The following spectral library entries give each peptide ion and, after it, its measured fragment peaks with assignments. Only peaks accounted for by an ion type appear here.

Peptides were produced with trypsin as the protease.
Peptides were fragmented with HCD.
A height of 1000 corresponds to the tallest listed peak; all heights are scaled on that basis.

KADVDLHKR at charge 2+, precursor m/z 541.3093
84.0804  397 (Imm-K-17); 158.0924  147 (y1-17); 175.1184  743 (y1); 298.1400  190 (b3-17);
315.1662  284 (b3); 440.2716  223 (y3); 441.7429  250 (y7^2+); 477.2581  422 (y8^2+);
529.2641  207 (b5); 532.7946  841 (prec-17^2+); 553.3557  522 (y4); 668.3857  451 (y5);
767.4553  425 (y6); 882.4785  746 (y7); 953.5128  1000 (y8)
Est. probability: 0.99

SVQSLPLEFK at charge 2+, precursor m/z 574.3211
86.0954  339 (Imm-L/I); 101.0696  172 (Imm-Q); 120.0791  244 (Imm-F); 129.1010  270 (y1-18);
130.0845  138 (y1-17); 147.1116  134 (y1); 159.1115  1000 (a2); 183.1485  176 (internal LP-28);
187.1054  313 (b2); 211.1425  115 (internal LP); 216.0983  190 (internal QS); 294.1807  243 (y2);
315.1656  172 (b3); 317.1812  212 (y5^2+); 340.1852  216 (internal PLE); 423.2179  122 (y3);
472.2666  604 (y8-18^2+); 472.7620  156 (y8-17^2+); 633.3589  981 (y5); 746.4366  224 (y6);
833.4729  598 (y7); 943.5095  162 (y8-18); 944.5074  462 (y8-17); 961.5402  462 (y8)
Est. probability: 0.99

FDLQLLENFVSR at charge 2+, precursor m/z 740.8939
101.0702  40 (Imm-Q); 120.0800  162 (Imm-F); 175.1177  67 (y1); 201.1223  80 (internal DL-28);
214.1546  49 (internal LQ-28); 229.1171  81 (internal DL); 235.1064  100 (a2); 242.1493  290 (internal LQ);
262.1497  119 (y2); 263.1021  381 (b2); 355.2342  64 (internal LQL); 357.1777  106 (internal DLQ);
361.2187  94 (y3); 376.1870  216 (b3); 470.2589  74 (internal DLQL); 487.2217  59 (b4-17);
504.2467  164 (b4); 508.2867  89 (y4); 544.2971  116 (y9-18^2+); 617.3267  100 (b5);
622.3300  292 (y5); 733.3691  56 (y6-18); 751.3732  653 (y6); 864.4575  1000 (y7);
977.5413  915 (y8); 1088.5729  93 (y9-17); 1105.5991  295 (y9); 1218.6709  71 (y10)
Est. probability: 0.99